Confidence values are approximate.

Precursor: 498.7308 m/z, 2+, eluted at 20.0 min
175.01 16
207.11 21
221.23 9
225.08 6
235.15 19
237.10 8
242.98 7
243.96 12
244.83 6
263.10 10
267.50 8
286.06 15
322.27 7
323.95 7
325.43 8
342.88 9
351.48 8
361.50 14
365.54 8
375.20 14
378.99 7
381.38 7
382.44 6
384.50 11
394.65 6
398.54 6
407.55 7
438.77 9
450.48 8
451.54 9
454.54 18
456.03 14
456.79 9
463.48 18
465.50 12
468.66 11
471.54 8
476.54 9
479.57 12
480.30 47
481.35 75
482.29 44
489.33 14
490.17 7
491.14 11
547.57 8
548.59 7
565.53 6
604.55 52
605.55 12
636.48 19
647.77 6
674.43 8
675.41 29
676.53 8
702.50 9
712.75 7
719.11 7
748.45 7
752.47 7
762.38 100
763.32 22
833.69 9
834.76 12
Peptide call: YASAGADWR - secure
Modified residues: none
Calculated mass: 995.4461 Da
Precursor mass error: +1.0 ppm
Share of listed intensity explained: 38%
Bond coverage: 7 of 8
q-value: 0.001
Measured neutral mass: 995.447 Da
Residues the ladder does not order: G5-A6
Fragment assignments: y7 762.38 | y5 604.55 | y6 675.41 | y7 iso1 763.32 | a2 207.11 | b7 636.48 | b2 235.15 | y1 175.01 | y2 361.50 | b4-H2O 375.20 | y5 iso1 605.55 | y8 833.69 | y3 476.54 | y6 iso1 676.53 | b3 322.27

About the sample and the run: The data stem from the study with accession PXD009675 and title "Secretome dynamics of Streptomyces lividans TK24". Species of origin: Streptomyces lividans TK24. The sample: strain: TK24; material: culture supernatant (secretome); medium: minimal medium; time: late-log exponential phase; method: in-solution digestion. The digestion used trypsin. Fragmentation method: CID. Fragment m/z values are accurate only to about 0.5.